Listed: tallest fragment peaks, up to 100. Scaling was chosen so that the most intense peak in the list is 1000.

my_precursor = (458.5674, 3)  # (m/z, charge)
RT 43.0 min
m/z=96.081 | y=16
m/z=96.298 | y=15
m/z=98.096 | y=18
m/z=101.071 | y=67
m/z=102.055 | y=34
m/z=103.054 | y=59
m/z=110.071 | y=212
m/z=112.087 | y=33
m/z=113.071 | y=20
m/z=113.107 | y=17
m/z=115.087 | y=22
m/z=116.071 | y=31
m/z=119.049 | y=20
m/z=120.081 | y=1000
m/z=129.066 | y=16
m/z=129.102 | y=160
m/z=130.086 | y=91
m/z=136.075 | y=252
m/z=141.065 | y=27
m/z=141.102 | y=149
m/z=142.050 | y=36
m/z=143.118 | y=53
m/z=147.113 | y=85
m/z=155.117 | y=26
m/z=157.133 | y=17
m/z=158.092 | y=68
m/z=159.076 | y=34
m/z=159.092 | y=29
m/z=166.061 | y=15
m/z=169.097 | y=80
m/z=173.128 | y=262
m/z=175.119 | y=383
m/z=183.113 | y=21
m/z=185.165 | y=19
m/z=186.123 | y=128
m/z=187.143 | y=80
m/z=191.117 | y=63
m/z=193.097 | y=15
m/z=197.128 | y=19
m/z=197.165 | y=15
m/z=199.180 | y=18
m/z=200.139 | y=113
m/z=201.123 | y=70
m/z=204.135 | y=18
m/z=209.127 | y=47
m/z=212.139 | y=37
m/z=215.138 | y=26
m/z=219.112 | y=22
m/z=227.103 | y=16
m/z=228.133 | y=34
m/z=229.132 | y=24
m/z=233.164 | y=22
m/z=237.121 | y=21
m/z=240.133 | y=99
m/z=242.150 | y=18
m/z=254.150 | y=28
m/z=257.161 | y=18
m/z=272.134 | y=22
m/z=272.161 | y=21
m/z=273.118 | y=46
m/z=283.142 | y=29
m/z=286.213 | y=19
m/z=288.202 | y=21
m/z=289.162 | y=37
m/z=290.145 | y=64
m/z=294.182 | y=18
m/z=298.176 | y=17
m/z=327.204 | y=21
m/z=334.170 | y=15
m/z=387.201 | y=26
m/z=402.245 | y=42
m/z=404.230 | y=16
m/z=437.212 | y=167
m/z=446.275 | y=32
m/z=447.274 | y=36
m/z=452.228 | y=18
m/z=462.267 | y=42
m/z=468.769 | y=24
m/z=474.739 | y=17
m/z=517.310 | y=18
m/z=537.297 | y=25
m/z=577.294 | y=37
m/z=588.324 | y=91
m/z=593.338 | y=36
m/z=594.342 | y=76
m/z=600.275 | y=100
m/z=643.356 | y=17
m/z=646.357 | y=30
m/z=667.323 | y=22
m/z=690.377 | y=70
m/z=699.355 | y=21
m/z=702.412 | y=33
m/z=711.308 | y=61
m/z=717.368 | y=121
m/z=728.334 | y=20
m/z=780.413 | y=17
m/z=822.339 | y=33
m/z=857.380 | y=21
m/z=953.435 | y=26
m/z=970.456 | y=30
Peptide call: (cam)-FAKLEQYFDR
Estimated confidence: toss-up
Could also be: FAK(cam)LEQYFDR - long shot
Precursor neutral mass: 1372.680 Da
Peak assignments for the first candidate: 101.071 Imm-Q, 102.055 Imm-E, 112.087 Imm-R-NH3, 120.081 Imm-F, 136.075 Imm-Y, 158.092 y1-NH3, 175.119 y1, 219.112 y3++, 272.134 y2-H2O, 273.118 y2-NH3, 290.145 y2, 387.201 b3-NH3, 404.230 b3, 437.212 y3, 517.310 b4, 600.275 y4, 646.357 b5, 711.308 y5-NH3, 728.334 y5, 857.380 y6, 953.435 y7-NH3, 970.456 y7

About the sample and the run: Sample source (organism): Escherichia coli. Digest: trypsin. Peptides were fragmented with HCD and the spectra were recorded on Q Exactive.